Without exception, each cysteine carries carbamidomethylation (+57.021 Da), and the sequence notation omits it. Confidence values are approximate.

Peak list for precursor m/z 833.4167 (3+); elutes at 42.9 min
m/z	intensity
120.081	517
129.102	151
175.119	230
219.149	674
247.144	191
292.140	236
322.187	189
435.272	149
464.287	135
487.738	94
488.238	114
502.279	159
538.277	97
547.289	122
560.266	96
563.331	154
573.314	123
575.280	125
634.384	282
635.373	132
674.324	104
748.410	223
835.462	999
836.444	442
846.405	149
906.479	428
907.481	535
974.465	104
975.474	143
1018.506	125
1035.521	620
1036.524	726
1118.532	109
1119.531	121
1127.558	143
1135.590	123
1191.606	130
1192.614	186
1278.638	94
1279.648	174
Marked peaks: immonium F at 120.081, y1 at 175.119, a2 at 219.149, b2 at 247.144, int(PGH) at 292.140, y2 at 322.187, y3 at 435.272, int(PGHPI) at 502.279, b5 at 538.277, y4 at 563.331, int(PGHPIA) at 573.314, b14-NH3++ at 674.324, b7 at 748.410, y8 at 906.479, y9 at 1035.521, y9 isotope at 1036.524, y11 at 1191.606, y11 isotope at 1192.614, y12 at 1278.638
Putative peptide: FVPGHPIAGSEQSGVEASNAQLFR
Est. probability: 90%
Competing matches: -
Formula: C110H168N32O35
Error: -2.7 ppm
Share of listed intensity explained: 54%
Backbone bonds with an ion: 11 of 23
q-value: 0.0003
Residues whose order the peaks leave open: F1-V2, P3-H5, P6-I7, A8-Q12, G14-V15, A17-A20

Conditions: Proteins were subjected to digestion with trypsin. Precursors were fragmented using HCD; instrument: Q Exactive Plus.